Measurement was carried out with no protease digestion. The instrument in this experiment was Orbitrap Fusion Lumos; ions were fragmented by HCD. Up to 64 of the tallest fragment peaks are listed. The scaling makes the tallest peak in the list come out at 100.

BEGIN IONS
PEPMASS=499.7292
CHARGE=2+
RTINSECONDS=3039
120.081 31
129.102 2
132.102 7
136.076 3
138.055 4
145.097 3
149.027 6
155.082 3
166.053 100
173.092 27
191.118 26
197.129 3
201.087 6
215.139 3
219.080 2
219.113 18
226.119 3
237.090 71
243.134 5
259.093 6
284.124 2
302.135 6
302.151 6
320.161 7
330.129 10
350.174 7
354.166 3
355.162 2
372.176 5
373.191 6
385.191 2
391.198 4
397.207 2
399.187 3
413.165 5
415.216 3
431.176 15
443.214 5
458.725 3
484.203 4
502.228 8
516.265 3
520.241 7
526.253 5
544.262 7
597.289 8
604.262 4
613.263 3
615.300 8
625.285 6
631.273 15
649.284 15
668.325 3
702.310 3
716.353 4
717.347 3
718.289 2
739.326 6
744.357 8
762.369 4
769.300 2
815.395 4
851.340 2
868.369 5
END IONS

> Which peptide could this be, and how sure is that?
* FATAEEIAM(ox): 99%

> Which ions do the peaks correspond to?
* 120.08 = imm. F
* 166.05 = y1
* 173.09 = y2-CH4SO
* 191.12 = a2
* 201.09 = internal AE
* 215.14 = internal EI-CO
* 219.08 = y2-H2O
* 219.11 = b2
* 237.09 = y2
* 243.13 = internal EI
* 259.09 = internal EE
* 284.12 = internal TAE-H2O
* 302.14 = internal TAE
* 302.15 = b3-H2O
* 320.16 = b3
* 330.13 = internal AEE
* 350.17 = y3
* 354.17 = internal EEI-H2O
* 372.18 = internal EEI
* 373.19 = b4-H2O
* 391.20 = b4
* 415.22 = y4-CH4SO
* 431.18 = internal TAEE
* 443.21 = internal AEEI
* 502.23 = b5-H2O
* 520.24 = b5
* 544.26 = y5-CH4SO
* 615.30 = y6-CH4SO
* 631.27 = b6-H2O
* 649.28 = b6
* 744.36 = b7-H2O
* 762.37 = b7
* 815.40 = b8-H2O

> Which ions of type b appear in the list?
b2, b3, b4, b5, b6 and b7.